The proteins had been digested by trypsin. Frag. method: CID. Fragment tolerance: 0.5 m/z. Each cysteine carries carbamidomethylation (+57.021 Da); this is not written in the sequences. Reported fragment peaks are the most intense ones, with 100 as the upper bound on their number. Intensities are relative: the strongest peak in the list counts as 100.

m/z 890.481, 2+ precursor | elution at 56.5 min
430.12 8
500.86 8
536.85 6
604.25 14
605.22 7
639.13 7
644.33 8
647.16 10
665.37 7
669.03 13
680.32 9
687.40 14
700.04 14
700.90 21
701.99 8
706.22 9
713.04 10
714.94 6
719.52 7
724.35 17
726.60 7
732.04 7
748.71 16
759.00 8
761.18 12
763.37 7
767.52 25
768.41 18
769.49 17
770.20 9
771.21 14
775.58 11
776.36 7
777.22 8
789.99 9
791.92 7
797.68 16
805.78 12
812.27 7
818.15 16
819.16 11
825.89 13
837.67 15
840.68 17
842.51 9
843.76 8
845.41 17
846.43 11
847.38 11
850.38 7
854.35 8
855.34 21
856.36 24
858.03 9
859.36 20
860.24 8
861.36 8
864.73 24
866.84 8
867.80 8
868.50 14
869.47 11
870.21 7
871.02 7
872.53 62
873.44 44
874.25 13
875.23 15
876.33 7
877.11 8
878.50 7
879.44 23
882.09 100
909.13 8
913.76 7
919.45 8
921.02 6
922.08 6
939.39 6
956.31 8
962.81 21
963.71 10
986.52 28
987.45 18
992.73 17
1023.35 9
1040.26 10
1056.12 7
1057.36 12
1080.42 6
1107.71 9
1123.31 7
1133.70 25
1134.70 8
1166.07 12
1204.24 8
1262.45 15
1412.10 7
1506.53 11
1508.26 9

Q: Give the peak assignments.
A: 604.25 is y5, 719.52 is y6, 986.52 is y9, 1133.70 is y10, 872.53 is y8-NH3, 605.22 is y5 M+1, 873.44 is y8-NH3 M+1, 987.45 is y9 M+1, 1134.70 is y10 M+1

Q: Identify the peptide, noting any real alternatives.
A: EIKFEFPAVDTLDKK
Est. probability: 0.99

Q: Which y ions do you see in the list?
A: y5, y6, y9 and y10.

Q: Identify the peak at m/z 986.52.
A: That peak, m/z 986.52, is y9: the last 9 residues (PAVDTLDKK), charge 1+.

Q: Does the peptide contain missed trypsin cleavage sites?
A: Yes, 2: after K3 and K14.